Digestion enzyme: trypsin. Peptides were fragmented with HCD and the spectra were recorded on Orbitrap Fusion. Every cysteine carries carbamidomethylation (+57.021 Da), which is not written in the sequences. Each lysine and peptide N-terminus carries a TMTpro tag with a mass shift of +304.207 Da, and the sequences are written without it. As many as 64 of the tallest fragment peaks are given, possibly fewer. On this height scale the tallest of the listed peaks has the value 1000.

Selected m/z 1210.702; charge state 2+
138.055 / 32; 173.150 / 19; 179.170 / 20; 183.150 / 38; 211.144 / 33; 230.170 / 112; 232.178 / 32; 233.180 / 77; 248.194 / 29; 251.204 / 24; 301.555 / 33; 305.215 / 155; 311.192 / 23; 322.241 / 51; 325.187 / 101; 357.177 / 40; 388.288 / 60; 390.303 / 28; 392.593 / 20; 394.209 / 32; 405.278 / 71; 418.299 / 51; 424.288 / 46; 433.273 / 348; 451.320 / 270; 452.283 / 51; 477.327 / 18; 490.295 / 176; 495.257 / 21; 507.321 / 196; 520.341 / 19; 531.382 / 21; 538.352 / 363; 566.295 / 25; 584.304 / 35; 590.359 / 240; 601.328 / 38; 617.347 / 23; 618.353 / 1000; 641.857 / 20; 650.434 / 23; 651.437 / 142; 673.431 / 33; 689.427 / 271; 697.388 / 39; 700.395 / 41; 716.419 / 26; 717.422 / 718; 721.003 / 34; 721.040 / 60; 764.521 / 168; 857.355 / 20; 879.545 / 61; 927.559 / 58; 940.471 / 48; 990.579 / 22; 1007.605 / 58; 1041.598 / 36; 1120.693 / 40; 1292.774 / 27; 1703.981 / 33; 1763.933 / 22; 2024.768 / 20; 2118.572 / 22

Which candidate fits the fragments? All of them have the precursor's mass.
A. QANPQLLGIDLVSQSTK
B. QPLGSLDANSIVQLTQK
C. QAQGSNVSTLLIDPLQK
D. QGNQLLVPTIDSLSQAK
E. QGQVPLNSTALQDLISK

Final answer: E, QGQVPLNSTALQDLISK.

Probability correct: 0.99
Peaks accounted for: 618.353 [b3] | 717.422 [b4] | 538.352 [y2] | 433.273 [b1] | 689.427 [a4] | 451.320 [y1] | 590.359 [a3] | 490.295 [b2] | 764.521 [y4] | 305.215 [cleaved tag] | 651.437 [y3] | 325.187 [internal QVP] | 405.278 [a1] | 879.545 [y5] | 927.559 [b6] | 1007.605 [y6] | 700.395 [b4-NH3] | 357.177 [internal LQD] | 1120.693 [y7] | 183.150 [internal PL-CO] | 601.328 [b3-NH3] | 1041.598 [b7] | 584.304 [internal PLNSTA] | 211.144 [internal PL] | 1703.981 [y13] | 1292.774 [y9] | 990.579 [y6-NH3] | 520.341 [y2-H2O]